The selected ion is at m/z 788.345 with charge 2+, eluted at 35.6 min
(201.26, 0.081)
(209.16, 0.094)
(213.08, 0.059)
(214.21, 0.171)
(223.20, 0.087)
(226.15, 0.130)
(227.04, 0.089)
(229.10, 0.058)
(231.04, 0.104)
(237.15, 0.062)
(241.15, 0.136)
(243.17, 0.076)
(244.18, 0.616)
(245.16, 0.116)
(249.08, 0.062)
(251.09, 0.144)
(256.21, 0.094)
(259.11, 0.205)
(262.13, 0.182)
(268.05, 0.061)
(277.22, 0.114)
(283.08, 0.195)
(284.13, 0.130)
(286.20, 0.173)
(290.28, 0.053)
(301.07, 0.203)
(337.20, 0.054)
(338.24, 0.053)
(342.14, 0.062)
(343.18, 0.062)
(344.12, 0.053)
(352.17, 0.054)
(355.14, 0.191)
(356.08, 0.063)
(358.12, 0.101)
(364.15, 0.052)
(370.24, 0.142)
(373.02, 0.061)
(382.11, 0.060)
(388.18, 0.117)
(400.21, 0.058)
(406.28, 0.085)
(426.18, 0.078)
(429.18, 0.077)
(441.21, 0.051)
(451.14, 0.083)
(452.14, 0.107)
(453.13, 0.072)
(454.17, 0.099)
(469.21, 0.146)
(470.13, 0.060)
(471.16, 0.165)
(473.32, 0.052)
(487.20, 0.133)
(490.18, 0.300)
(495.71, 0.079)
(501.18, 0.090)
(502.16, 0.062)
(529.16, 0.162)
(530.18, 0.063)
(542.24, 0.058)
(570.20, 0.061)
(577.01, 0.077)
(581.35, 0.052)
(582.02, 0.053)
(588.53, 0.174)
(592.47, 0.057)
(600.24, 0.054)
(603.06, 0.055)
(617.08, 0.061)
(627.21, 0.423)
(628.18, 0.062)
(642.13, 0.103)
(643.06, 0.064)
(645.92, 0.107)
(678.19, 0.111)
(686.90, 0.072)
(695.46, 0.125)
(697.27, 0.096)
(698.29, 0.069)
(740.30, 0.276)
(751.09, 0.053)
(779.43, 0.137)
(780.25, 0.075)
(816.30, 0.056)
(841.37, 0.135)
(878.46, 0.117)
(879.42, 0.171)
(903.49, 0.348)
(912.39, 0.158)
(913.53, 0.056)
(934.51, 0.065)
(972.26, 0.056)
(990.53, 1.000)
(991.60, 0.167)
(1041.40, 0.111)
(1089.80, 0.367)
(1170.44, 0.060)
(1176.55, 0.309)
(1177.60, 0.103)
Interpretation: EEFEEAYTSLDSR - secure
Formula: C67H98N16O28 | Theoretical neutral mass: 1574.6736 Da | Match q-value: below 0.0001 | Source protein: Histidinol dehydrogenase (hisD, O34651) | Taxon: Bacillus subtilis
Interpreted peaks:
  262.13 y2
  490.18 y4
  678.19 y6
  841.37 y7
  912.39 y8
  1041.40 y9
  1170.44 y10
  259.11 b2
  406.28 b3
  244.18 y2-H2O
  241.15 b2-H2O
  388.18 b3-H2O
  231.04 a2
  779.43 parent-H2O^2
  913.53 y8 13C

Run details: Biological source: Bacillus subtilis subsp. subtilis NCIB 3610 = ATCC 6051 = DSM 10. Time-resolved study of metabolic remodeling during pellicle biofilm development in Bacillus subtilis, combining metabolomics, transcriptomics and proteomics. Biofilm cells were sampled at time points from 8 to 32 hours of growth; these runs are proteomic analyses of late biofilm time points. Experimental condition: strain: NCIB 3610; material: pellicle biofilm cells; time: 28 h. Enzymatic digestion was performed using trypsin. Tandem mass spectra were obtained by HCD. Expect fragment mass errors of up to 0.5 m/z.